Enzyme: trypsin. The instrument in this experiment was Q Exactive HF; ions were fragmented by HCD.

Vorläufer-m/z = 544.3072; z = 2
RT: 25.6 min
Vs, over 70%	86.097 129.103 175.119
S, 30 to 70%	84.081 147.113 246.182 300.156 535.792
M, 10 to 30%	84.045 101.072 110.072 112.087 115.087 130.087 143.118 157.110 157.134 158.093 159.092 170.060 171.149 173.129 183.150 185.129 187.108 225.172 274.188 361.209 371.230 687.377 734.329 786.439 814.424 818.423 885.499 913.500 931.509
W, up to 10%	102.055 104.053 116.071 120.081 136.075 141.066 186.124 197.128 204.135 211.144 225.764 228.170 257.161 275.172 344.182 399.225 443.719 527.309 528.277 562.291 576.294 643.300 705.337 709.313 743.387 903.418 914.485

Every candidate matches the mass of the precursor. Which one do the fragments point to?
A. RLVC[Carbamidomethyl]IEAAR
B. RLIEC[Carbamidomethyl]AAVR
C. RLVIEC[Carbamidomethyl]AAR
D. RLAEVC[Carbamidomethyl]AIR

Choose B, RLIEC[Carbamidomethyl]AAVR.

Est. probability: 99%
Matched peaks:
175.119: y1 +R
274.188: y2 +V
576.294: y5 +C[Carbamidomethyl]AA
705.337: y6 +E
818.423: y7 +I
931.509: y8 +L
743.387: b6
814.424: b7 +A
913.500: b8 +V
157.110: y1-H2O
158.093: y1-NH3
257.161: y2-NH3
914.485: y8-NH3
885.499: a8
535.792: parent-NH3 2+
84.045: imm E-H2O
86.097: imm L/I
102.055: imm E
112.087: imm R-NH3